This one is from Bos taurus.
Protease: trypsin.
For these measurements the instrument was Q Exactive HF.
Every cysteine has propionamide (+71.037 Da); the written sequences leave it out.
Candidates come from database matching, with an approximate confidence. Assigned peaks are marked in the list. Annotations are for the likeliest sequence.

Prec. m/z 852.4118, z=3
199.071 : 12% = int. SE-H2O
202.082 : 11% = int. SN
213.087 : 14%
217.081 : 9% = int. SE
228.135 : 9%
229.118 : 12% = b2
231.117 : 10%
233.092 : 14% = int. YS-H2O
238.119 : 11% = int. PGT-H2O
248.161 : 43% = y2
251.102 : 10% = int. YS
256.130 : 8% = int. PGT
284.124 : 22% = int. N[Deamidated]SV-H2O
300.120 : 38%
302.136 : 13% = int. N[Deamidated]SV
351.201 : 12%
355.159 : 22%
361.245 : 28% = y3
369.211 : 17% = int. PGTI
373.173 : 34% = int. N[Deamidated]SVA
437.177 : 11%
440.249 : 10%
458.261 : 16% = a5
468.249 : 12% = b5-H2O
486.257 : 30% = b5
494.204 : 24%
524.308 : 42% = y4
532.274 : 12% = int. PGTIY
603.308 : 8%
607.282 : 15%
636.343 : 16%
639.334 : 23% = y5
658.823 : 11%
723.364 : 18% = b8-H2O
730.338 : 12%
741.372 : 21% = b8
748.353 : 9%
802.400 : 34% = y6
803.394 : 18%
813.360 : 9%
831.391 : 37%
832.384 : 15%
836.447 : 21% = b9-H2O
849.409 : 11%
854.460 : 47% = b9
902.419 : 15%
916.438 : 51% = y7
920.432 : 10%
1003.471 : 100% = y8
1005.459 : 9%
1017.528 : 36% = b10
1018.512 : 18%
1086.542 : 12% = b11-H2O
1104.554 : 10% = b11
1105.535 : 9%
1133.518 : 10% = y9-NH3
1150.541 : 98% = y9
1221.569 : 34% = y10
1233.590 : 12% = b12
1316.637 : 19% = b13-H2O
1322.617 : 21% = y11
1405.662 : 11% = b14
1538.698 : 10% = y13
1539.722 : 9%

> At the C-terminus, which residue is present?
That is lysine (K).

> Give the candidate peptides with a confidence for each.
{"IN[Deamidated]SVAPGTIYSETAFSNYDYLTK": "high"}